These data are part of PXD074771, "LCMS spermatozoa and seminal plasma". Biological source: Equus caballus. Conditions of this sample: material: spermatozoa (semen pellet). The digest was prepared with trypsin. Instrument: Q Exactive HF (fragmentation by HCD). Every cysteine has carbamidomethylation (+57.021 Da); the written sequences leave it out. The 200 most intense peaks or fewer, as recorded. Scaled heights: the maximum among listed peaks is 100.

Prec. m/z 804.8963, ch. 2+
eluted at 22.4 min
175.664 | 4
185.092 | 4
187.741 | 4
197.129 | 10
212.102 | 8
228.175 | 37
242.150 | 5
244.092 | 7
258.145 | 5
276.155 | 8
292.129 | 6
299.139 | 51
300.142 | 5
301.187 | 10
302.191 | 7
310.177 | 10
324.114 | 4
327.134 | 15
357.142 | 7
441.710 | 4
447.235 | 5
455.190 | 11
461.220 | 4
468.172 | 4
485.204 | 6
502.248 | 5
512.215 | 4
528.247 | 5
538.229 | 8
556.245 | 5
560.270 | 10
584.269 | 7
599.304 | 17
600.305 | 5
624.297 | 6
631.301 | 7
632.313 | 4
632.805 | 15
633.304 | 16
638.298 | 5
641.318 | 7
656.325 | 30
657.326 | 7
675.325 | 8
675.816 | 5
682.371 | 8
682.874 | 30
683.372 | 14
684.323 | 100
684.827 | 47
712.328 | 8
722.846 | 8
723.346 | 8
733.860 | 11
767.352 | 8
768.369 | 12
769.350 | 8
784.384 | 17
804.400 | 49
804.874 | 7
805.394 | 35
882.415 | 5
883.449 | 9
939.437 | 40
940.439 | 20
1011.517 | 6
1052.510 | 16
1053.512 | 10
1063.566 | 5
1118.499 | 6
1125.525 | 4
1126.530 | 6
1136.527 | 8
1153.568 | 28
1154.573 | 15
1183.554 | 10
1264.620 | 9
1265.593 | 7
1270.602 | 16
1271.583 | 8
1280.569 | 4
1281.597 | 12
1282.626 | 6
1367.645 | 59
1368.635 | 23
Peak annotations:
b3: 242.150
y2-H2O: 258.145
y2: 276.155
int. PSGD: 357.142
y4: 502.248
int. PSGDQV: 584.269
y5: 599.304
y5+i: 600.305
y6: 656.325
y6+i: 657.326
y13-H2O²⁺: 675.325
y13-NH3²⁺: 675.816
y13²⁺: 684.323
y13²⁺+i: 684.827
y14²⁺: 733.860
y7-NH3: 767.352
y7: 784.384
y8: 883.449
y9: 1011.517
y10: 1126.530
y11: 1183.554
y12: 1270.602
y13: 1367.645
Shortlist:
  AAVPSGDQVQGPPEEK, probability 99%
Mass error: -0.7 ppm; Bond coverage: 12 of 15; Protein match: A-kinase anchoring protein 12 (AKAP12, A0A3Q2H659); Residues: 367-382; Taxon: Equus caballus; Neutral mass: 1607.778 Da; Order taken from the database: P13-E14, E15-K16